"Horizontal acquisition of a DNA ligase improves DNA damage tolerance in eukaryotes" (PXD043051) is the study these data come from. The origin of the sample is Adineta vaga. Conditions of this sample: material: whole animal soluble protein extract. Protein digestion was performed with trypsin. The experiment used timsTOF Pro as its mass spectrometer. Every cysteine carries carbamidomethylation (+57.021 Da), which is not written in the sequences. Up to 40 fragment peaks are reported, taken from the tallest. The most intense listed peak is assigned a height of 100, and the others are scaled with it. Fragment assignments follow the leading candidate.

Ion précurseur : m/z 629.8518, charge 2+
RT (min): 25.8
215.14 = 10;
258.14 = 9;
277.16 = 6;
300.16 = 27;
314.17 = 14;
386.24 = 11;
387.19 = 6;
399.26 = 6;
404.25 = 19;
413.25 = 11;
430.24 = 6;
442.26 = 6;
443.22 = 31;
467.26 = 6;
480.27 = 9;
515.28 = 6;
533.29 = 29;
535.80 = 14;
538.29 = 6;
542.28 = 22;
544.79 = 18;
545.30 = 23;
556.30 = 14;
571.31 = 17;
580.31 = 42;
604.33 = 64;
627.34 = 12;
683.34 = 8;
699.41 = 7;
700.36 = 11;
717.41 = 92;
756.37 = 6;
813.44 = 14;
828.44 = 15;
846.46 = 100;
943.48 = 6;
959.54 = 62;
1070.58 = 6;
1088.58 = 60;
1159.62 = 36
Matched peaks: {"258.14": "y2-H2O", "300.16": "b3", "314.17": "internal AEL", "386.24": "y3-H2O", "387.19": "internal EKE", "404.25": "y3", "443.22": "internal AELE", "480.27": "y8(2+)", "515.28": "y4-H2O", "533.29": "y4", "542.28": "b5", "544.79": "y9(2+)", "545.30": "y9(2+)+i", "571.31": "y10-H2O(2+)", "580.31": "y10(2+)", "604.33": "y5", "699.41": "y6-H2O", "717.41": "y6", "828.44": "y7-H2O", "846.46": "y7", "959.54": "y8", "1070.58": "y9-H2O", "1088.58": "y9", "1159.62": "y10"}
Match: VAELELAEKEK
Est. probability: 99%
Calculated monoisotopic mass: 1257.6816 Da | Explained intensity: 84% | Backbone bonds with an ion: 8 of 10 | Precursor neutral mass: 1257.689 Da